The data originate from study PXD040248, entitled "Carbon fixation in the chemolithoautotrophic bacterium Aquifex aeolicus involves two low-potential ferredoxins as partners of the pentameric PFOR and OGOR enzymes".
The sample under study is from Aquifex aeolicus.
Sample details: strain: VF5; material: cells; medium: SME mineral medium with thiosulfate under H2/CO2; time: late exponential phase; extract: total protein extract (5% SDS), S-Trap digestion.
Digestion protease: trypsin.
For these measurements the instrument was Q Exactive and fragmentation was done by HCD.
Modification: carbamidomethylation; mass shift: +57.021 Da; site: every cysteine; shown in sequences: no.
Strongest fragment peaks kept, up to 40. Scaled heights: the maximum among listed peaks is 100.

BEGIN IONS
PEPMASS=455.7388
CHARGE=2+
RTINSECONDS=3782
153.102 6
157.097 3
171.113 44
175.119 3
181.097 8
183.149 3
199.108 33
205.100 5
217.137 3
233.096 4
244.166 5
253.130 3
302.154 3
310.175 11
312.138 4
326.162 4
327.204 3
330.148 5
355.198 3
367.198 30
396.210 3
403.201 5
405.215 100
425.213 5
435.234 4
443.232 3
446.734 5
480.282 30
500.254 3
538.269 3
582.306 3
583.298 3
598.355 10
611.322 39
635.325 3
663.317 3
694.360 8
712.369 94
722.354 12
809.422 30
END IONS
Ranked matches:
* TPTMLGYK (0.99)
Mods: none
Chemical formula: C41H67N9O12S
Calculated monoisotopic mass: 909.4630 Da
Intensity explained: 85%
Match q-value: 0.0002
Species: Aquifex aeolicus
Specificity: one end was not made by the enzyme
Peaks accounted for:
- 171.11: a2
- 181.10: b2-H2O
- 199.11: b2
- 205.10: int(TM-CO)
- 233.10: int(TM)
- 302.15: int(MLG)
- 310.18: y2
- 312.14: int(PTM-H2O)
- 330.15: int(PTM)
- 367.20: y3
- 396.21: y7-H2O++
- 403.20: int(TMLG)
- 405.22: y7++
- 443.23: int(PTML)
- 446.73: parent-H2O++
- 480.28: y4
- 500.25: int(PTMLG)
- 611.32: y5
- 663.32: int(PTMLGY)
- 694.36: y6-H2O
- 712.37: y6
- 809.42: y7